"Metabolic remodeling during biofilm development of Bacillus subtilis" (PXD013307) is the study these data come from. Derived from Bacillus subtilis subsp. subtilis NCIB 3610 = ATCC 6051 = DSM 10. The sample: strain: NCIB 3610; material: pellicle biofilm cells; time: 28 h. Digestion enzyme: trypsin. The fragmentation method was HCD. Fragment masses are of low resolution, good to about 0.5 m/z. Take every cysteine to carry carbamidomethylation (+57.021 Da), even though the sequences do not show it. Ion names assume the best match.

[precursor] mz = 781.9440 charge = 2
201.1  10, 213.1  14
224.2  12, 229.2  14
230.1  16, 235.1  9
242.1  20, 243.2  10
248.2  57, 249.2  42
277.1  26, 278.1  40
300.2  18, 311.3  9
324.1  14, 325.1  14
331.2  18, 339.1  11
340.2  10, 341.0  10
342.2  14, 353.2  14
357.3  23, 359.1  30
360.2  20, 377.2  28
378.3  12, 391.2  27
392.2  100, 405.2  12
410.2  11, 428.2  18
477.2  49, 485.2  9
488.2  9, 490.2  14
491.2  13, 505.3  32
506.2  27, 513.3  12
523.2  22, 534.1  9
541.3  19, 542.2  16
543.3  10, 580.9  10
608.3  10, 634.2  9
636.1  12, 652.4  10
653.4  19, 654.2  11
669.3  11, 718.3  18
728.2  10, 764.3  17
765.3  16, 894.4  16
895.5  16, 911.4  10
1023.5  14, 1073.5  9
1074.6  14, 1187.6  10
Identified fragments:
| m/z | ion |
|---|---|
| 248.2 | y2+ |
| 377.2 | y3+ |
| 490.2 | y4+ |
| 653.4 | y5+ |
| 391.2 | y7++ |
| 242.1 | b2+ |
| 357.3 | b3+ |
| 428.2 | b4+ |
| 541.3 | b5+ |
| 669.3 | b6+ |
| 392.2 | b7++ |
| 230.1 | y2-H2O+ |
| 224.2 | b2-H2O+ |
| 339.1 | b3-H2O+ |
| 410.2 | b4-H2O+ |
| 652.4 | b6-NH3+ |
| 513.3 | a5+ |
Hits:
1. KLDALQLGAYIETK (almost certain)
Modified residues: none
Molecular formula: C71H119N17O22
Precursor mass error: +1.2 ppm
Explained intensity: 35%
Taxon: Bacillus subtilis